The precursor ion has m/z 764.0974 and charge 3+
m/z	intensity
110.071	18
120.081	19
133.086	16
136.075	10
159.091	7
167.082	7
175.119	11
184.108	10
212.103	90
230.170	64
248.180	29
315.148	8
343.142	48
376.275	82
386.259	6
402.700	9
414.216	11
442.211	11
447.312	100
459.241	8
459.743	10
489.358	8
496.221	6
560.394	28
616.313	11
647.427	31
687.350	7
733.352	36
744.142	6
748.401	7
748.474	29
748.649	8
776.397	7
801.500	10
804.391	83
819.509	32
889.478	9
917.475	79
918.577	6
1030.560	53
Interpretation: [TMT6plex]-GESTEALLPNMVATSLAK[TMT6plex]
Assignment confidence: near certain
Calculated monoisotopic mass: 2289.2656 Da; Measured neutral mass: 2289.270 Da; Order not shown by the fragments: G1-E5, P9-M11
Annotation:
- int. PN-CO, 184.108
- int. PN, 212.103
- intact tag, 230.170
- int. PNM, 343.142
- y1+, 376.275
- int. PNMV, 442.211
- y2+, 447.312
- y3+, 560.394
- y4+, 647.427
- b5+, 733.352
- y5+, 748.474
- a6+, 776.397
- y6-H2O+, 801.500
- b6+, 804.391
- y6+, 819.509
- a7+, 889.478
- b7+, 917.475
- y7+, 918.577
- b8+, 1030.560

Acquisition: The proteins had been digested by trypsin.